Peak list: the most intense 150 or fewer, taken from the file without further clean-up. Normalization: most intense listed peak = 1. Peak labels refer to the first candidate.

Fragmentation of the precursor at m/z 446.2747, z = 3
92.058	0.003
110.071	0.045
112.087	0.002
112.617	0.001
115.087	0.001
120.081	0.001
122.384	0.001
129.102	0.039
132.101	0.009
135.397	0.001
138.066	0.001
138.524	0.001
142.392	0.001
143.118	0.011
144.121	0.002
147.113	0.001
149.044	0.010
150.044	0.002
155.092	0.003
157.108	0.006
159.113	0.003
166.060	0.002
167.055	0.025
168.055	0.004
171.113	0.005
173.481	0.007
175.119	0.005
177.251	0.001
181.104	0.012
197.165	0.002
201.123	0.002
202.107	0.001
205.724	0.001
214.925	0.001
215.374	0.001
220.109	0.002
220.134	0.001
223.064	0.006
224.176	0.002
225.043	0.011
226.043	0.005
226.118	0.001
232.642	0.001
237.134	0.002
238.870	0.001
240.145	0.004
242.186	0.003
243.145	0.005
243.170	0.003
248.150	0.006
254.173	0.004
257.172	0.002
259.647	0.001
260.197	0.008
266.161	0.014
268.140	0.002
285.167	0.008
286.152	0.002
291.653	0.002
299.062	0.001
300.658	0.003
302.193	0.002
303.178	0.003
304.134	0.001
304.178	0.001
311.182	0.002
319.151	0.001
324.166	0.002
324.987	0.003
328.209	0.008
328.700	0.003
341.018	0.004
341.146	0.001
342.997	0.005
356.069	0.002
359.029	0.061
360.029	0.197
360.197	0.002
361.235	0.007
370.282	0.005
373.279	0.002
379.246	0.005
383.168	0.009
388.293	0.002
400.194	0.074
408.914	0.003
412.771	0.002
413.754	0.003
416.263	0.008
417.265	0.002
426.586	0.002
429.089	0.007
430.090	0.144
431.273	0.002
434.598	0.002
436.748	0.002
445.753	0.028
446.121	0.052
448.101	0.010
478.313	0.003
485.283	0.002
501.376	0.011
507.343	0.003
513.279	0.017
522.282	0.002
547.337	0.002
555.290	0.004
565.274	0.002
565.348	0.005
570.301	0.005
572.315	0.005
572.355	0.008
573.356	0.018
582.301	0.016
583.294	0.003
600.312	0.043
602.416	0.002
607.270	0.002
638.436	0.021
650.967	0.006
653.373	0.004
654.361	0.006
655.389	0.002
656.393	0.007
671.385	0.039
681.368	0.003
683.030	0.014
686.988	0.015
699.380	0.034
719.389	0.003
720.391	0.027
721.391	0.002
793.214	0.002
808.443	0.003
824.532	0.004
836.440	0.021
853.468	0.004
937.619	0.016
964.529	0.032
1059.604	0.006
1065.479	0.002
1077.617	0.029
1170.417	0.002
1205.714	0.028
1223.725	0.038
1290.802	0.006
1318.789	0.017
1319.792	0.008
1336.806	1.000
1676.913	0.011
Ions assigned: 132.10 is y1 +L; 260.20 is y2 +K; 373.28 is y3 +L; 501.38 is y4 +K; 638.44 is y5 +H; 824.53 is y7 +SV; 412.77 is y7^2; 937.62 is y8 +I; 285.17 is b2 +RQ; 400.19 is b3 +D; 513.28 is b4 +I; 600.31 is b5 +S; 300.66 is b5^2; 699.38 is b6 +V; 836.44 is b7 +H; 964.53 is b8 +K; 1077.62 is b9 +L; 1205.71 is b10 +K; 242.19 is y2-18; 243.17 is y2-17; 268.14 is b2-17; 383.17 is b3-17; 582.30 is b5-18; 291.65 is b5-18^2; 681.37 is b6-18; 1059.60 is b9-18; 257.17 is a2; 485.28 is a4; 572.32 is a5; 671.39 is a6; 808.44 is a7; 1336.81 is parent; 110.07 is imm H; 112.09 is imm R-17
Match: RQDISVHKLKL - almost certain, 99%
Mods: none; Chemical formula: C59H105N19O16; Error: +2.7 ppm; Explained intensity: 59%; Bond coverage: 9 of 10; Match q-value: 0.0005; Precursor neutral mass: 1335.802 Da; Order not fixed by the main ion series: R1-Q2

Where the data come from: Origin (species): Homo sapiens. Conditions of this sample: run type: fraction series; strain: SK-N-MC expressing HLA-A*02:01; material: cells; health: Ewing sarcoma; treatment: untreated; extract: HLA class I peptides (bb7.2 immunoprecipitation); fraction: 9. Was there a digestion step? No, the peptides were measured without protease treatment. MS used: Orbitrap Fusion.